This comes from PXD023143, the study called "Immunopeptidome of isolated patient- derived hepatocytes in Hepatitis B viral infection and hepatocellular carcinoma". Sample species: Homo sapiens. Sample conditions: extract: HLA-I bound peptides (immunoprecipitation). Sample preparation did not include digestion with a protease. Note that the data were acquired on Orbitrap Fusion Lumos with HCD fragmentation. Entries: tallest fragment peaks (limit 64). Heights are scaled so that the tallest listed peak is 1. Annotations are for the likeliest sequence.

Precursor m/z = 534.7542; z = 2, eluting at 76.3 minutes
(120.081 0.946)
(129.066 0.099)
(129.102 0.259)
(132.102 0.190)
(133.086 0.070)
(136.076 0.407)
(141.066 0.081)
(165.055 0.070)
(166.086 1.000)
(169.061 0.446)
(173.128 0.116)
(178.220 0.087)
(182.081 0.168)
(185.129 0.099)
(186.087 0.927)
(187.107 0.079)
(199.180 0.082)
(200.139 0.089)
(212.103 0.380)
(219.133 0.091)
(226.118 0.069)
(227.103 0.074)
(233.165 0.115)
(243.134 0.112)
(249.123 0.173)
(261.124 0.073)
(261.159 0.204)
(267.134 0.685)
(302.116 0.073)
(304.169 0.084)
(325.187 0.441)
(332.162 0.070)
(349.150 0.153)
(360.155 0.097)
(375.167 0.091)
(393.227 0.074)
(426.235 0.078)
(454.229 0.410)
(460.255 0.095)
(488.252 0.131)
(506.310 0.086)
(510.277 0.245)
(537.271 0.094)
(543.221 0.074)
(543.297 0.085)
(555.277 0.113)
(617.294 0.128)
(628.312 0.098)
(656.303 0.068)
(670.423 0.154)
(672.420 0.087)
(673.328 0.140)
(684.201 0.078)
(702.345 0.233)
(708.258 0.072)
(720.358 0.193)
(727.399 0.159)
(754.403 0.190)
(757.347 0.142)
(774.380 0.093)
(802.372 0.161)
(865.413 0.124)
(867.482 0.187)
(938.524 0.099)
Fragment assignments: {"Imm-F": 120.081, "Imm-Y": 136.076, "y1": 166.086, "b2-NH3": 169.061, "b2": 186.087, "internal-PN": 212.103, "internal-LE": 243.134, "y2-H2O": 249.123, "internal-YP": 261.124, "y2": 267.134, "internal-PNL": 325.187, "b3": 349.150, "internal-YPN": 375.167, "internal-PNLE": 454.229, "internal-YPNL": 488.252, "b5-NH3": 543.221, "internal-PNLET": 555.277, "b6-NH3": 656.303, "b6": 673.328, "y6-H2O": 702.345, "y6": 720.358, "a7": 774.380, "b7": 802.372, "y7-H2O": 865.413}
Candidate: GQYPNLETF (99%)
Modifications: none | Molecular formula: C49H69N11O16 | Theoretical neutral mass: 1067.4924 Da | Mass error: +1.4 ppm | Bonds covered: 5 of 8 | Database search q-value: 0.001 | Protein match: Bromodomain adjacent to zinc finger domain protein 2B (BAZ2B, Q9UIF8) | Protein positions: 2117-2125 | Protein's organism: Homo sapiens | Order taken from the database: G1-Q2, P4-L6